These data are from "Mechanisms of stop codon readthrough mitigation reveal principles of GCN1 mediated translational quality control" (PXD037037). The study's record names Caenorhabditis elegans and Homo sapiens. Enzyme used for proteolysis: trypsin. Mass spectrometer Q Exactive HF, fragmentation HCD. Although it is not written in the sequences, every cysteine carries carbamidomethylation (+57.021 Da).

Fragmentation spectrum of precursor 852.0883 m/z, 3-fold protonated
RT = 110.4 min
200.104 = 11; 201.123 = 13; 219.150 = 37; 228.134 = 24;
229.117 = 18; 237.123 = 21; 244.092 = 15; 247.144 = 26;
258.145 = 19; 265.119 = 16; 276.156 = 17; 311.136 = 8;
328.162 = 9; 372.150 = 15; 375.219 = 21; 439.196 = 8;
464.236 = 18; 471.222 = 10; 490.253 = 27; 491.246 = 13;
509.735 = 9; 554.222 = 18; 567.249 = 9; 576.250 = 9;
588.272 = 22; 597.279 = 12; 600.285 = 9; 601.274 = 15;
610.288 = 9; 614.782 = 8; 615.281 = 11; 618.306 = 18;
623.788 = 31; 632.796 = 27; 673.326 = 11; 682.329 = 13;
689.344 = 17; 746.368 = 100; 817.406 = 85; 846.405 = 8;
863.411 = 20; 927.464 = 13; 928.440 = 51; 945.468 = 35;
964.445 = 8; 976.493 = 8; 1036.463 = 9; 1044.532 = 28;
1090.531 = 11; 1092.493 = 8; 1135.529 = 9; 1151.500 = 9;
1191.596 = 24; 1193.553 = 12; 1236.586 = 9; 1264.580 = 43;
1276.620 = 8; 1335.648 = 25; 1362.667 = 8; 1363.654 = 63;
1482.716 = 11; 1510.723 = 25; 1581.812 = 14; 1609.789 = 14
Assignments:
* 746.368 = y7
* 817.406 = y8
* 1363.654 = b12
* 928.440 = y9-NH3
* 1264.580 = b11
* 219.150 = VF-CO internal
* 945.468 = y9
* 623.788 = b11-H2O^2
* 1044.532 = y10
* 632.796 = b11^2
* 490.253 = y4
* 247.144 = VF internal
* 1510.723 = b13
* 1335.648 = a12
* 228.134 = VQ internal
* 1191.596 = y11
* 588.272 = b10-H2O^2
* 375.219 = y3
* 258.145 = y2-H2O
* 618.306 = y5
* 229.117 = b2
* 464.236 = y9-H2O^2
* 689.344 = y6
* 276.156 = y2
* 372.150 = GAQD internal
* 244.092 = DQ internal
* 601.274 = y5-NH3
* 1609.789 = b14
* 201.123 = a2
* 927.464 = y9-H2O
* 682.329 = b12^2
* 597.279 = b10^2
* 1193.553 = b10
* 200.104 = QA internal
* 1482.716 = a13
* 1090.531 = b20^2
* 673.326 = b12-H2O^2
* 328.162 = QAGA internal
* 1236.586 = a11
* 846.405 = p-NH3^3
* 964.445 = b8
* 1092.493 = b9
First choice: LN[+0.9840]SFTERDQTAVFVQAGAQDVEK (prob. 0.85)
Precursor mass error: +3.3 ppm | Matched intensity: 81% | Taxon: Caenorhabditis elegans | Precursor neutral mass: 2553.243 Da